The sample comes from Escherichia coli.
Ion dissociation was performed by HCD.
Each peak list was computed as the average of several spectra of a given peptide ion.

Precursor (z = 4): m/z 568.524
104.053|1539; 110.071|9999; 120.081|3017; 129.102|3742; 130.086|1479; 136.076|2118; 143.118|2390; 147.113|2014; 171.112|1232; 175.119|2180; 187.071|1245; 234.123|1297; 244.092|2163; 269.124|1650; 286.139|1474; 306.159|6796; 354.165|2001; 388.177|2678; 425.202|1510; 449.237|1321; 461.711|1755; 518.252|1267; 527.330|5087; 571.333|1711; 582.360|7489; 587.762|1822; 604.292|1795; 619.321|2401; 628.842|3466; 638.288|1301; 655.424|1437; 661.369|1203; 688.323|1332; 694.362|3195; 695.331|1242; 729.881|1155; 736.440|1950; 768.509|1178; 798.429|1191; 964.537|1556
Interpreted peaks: [(175.119, "y1 +R"), (449.237, "y3 +HH"), (587.762, "y8++"), (695.331, "b6-H2O"), (110.071, "immonium H"), (120.081, "immonium F"), (136.076, "immonium Y")]
Possible sequences:
1) NF(+0.98)IHISSPSLYFDYHHHR	0.60